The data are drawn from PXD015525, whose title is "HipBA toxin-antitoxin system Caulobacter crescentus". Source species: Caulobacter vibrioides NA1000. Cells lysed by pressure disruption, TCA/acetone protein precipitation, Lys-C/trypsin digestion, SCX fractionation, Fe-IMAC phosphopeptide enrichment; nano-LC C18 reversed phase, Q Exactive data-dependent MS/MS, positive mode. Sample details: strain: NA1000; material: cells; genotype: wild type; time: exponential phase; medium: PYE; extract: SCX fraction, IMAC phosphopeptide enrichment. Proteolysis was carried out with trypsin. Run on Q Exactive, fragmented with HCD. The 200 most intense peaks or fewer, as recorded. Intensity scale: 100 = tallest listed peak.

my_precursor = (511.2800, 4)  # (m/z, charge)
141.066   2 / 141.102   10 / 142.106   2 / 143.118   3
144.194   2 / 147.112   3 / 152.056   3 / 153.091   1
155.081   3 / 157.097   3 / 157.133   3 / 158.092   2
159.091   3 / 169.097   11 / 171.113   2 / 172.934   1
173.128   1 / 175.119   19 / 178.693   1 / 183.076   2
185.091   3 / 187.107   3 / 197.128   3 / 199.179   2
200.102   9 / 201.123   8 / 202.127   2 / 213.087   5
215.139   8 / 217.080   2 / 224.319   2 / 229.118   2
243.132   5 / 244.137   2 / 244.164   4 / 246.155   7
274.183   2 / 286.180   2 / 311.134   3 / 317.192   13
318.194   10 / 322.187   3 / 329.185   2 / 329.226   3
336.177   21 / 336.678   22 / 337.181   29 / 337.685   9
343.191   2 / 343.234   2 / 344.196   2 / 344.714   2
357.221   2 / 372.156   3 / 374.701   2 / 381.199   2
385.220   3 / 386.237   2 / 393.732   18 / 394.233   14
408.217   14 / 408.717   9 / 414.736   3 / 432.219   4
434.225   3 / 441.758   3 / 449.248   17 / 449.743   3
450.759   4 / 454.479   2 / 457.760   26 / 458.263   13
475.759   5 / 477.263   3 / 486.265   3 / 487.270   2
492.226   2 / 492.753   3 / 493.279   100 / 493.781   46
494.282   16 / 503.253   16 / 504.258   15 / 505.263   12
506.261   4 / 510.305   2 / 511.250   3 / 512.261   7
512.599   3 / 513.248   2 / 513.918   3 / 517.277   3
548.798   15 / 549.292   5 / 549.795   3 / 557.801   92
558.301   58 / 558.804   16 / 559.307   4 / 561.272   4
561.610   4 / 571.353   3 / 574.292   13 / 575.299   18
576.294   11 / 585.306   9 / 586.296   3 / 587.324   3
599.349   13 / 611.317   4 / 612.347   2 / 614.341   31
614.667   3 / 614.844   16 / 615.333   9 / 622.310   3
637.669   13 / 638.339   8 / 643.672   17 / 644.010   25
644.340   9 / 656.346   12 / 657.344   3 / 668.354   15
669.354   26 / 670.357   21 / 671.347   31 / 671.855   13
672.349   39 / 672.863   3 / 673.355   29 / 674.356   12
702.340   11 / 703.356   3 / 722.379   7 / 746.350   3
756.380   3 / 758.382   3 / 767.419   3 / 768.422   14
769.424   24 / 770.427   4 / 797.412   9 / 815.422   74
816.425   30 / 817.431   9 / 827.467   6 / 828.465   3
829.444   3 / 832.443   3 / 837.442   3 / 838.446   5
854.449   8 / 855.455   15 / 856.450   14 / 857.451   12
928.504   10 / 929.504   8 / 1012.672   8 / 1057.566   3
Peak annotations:
493.279  y(9)^2
557.801  y(10)^2
815.422  b(7)
558.301  y(10)^2 isotope
493.781  y(9)^2 isotope
614.341  y(11)^2
816.425  b(7) isotope
457.760  y(8)^2
644.010  y(17)^3 isotope
769.424  y(7)-NH3
175.119  y(1)
393.732  y(7)^2
643.672  y(17)^3
449.248  y(8)-NH3^2
494.282  y(9)^2 2nd isotope
614.844  y(11)^2 isotope
558.804  y(10)^2 2nd isotope
548.798  y(10)-H2O^2
394.233  y(7)^2 isotope
408.217  b(7)^2
458.263  y(8)^2 isotope
599.349  b(5)
656.346  y(6)-NH3
928.504  b(8)
200.102  internal AQ
797.412  b(7)-H2O
644.340  y(17)^3 2nd isotope
408.717  b(7)^2 isotope
585.306  y(5)-NH3
817.431  b(7) 2nd isotope
201.123  b(2)
929.504  b(8) isotope
215.139  internal IE-CO
246.155  y(2)
722.379  y(13)^2
243.132  internal IE
549.292  y(10)-NH3^2
770.427  y(7)-NH3 isotope
559.307  y(10)^2 3rd isotope
549.795  y(10)-NH3^2 isotope
486.265  internal SRIE
614.667  y(16)^3
385.220  y(7)-NH3^2
329.226  a(3)
657.344  y(6)-NH3 isotope
571.353  a(5)
217.080  internal TD
487.270  internal SRIE isotope
357.221  b(3)
329.185  y(9)^3
158.092  y(1)-NH3
202.127  b(2) isotope
229.118  internal DL
244.137  internal IE isotope
173.128  a(2)
Potential peptides:
  LSRIETDLEAQLAAERAR (confidence 99%)
Elemental formula: C85H148N28O30
Calculated monoisotopic mass: 2041.0916 Da
Error: -0.4 ppm
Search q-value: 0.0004
Organism: Caulobacter vibrioides
Observed mass: 2041.091 Da
Order not fixed by the main ion series: I4-E5, T6-D7, L12-R16